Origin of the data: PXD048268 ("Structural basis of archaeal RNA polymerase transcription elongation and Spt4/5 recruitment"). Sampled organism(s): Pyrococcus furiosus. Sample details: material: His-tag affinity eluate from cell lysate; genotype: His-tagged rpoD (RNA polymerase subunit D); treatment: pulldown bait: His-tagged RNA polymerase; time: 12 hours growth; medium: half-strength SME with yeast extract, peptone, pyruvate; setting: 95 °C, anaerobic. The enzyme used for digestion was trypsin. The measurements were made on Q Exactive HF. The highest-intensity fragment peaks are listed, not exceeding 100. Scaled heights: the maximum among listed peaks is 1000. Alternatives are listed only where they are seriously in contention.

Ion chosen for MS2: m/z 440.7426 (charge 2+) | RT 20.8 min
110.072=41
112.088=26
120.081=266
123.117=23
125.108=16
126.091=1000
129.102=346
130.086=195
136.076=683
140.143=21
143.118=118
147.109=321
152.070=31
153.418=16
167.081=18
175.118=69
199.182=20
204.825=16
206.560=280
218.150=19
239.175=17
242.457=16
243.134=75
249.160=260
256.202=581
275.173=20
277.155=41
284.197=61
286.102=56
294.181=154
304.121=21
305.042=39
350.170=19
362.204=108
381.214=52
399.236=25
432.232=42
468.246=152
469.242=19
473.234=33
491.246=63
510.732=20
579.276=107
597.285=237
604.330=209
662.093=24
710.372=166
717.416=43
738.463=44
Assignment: YLIESGAK
Confidence: 99%
Could also be: -
Modifications: none
Calculated monoisotopic mass: 879.4702 Da
Matched intensity: 33%
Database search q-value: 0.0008
Protein's organism: Pyrococcus furiosus
Measured neutral mass: 879.471 Da
Order taken from the database: A7-K8
Assigned peaks:
- y2, 218.150
- y3, 275.173
- y4, 362.204
- y5, 491.246
- y6, 604.330
- y7, 717.416
- b2, 277.155
- y1-H2O, 129.102
- y1-NH3, 130.086
- y5-H2O, 473.234
- a2, 249.160
- parent-NH3 2+, 432.232
- imm Y, 136.076